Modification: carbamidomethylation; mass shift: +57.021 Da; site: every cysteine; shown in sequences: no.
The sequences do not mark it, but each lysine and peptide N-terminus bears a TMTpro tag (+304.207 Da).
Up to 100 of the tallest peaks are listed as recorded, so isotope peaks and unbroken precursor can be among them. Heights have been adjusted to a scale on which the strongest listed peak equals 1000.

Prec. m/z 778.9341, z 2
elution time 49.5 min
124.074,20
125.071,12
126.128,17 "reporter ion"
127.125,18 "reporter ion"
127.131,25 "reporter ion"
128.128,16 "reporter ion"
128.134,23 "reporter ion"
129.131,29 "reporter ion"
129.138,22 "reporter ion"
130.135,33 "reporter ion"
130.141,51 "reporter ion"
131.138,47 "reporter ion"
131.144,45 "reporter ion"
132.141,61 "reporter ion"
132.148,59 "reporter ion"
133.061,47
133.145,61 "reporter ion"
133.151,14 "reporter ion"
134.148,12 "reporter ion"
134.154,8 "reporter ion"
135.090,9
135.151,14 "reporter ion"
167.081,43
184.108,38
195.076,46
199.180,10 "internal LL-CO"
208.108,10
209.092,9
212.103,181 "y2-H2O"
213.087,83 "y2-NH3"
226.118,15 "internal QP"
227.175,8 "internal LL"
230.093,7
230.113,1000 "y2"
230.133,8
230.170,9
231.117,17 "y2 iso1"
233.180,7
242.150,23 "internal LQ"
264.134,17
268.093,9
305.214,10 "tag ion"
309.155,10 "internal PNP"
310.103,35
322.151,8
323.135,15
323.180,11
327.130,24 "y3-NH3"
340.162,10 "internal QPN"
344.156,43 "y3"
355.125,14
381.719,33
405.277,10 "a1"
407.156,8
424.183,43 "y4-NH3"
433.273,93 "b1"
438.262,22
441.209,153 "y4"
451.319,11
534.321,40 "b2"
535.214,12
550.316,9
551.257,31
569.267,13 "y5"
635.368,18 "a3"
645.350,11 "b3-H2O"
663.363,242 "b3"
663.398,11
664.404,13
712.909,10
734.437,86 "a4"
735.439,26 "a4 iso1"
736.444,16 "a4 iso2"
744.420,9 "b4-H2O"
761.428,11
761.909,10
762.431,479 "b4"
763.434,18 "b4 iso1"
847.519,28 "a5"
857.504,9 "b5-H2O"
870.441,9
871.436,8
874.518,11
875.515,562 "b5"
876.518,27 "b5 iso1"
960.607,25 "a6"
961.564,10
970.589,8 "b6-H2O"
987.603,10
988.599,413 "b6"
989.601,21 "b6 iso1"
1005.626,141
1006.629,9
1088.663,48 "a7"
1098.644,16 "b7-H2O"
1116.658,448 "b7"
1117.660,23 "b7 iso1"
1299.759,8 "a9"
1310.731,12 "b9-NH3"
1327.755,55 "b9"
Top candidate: QTEVLLQPNPN, 0.99
Calculated monoisotopic mass: 1555.8531 Da; Error: +0.4 ppm; Bond coverage: 9 of 10; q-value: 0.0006; Protein: Endophilin-B1 (Sh3glb1, Q9JK48); Protein positions: 62-72; Termini: one end was not made by the enzyme; Stretches of unproven order: P10-N11

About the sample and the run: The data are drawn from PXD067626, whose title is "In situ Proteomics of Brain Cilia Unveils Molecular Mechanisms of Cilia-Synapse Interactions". This one is from Mus musculus. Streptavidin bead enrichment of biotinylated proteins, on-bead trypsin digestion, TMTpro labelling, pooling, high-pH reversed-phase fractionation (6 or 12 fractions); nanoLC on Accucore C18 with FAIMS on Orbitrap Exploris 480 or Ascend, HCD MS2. Sample details: extract: streptavidin-enriched biotinylated proteins; fraction: fraction 4. enzyme=trypsin. Fragmentation: HCD.